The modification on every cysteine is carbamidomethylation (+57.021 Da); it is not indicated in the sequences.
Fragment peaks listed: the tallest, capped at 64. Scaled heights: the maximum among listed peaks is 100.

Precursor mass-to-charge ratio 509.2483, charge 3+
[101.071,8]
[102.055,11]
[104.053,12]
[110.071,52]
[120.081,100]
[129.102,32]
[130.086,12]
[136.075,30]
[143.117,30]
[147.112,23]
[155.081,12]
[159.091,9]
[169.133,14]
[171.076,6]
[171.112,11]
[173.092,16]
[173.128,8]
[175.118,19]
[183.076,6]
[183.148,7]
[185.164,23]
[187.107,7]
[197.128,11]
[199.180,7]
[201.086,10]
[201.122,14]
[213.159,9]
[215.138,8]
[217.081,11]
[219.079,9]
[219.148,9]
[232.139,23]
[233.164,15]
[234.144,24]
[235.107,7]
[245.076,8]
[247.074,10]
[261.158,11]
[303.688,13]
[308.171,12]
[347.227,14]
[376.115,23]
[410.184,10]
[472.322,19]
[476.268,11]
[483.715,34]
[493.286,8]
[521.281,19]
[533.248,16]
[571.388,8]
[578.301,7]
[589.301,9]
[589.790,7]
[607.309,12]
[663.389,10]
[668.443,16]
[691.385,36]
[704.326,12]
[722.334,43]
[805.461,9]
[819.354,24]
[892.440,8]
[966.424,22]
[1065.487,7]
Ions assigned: y1 = 175.118, y2 = 232.139, y5 = 589.301, y6 = 704.326, y7 = 819.354, y7^2 = 410.184, y8 = 966.424, y8^2 = 483.715, y9 = 1065.487, y9^2 = 533.248, y10^2 = 589.790, b2 = 201.086, b2-H2O = 183.076, a1 = 102.055, a2 = 173.092, imm. F = 120.081
Assignment: EAFLVFDDNKDGR
Assignment confidence: 99%
PTMs: none; Monoisotopic mass: 1524.7209 Da; Mass error: +1.4 ppm; Matched intensity: 31%; Bond coverage: 9 of 12; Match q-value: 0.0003; Measured neutral mass: 1524.723 Da

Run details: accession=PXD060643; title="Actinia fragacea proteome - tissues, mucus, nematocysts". The analysed material came from Actinia fragacea. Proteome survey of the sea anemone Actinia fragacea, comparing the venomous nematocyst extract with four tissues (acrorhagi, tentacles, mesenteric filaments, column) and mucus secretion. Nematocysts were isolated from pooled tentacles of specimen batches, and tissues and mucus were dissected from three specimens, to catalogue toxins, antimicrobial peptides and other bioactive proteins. Sample conditions: extract: SDT buffer protein extract, trypsin digest. Protein cleavage by trypsin. The peptides were measured on Q Exactive HF.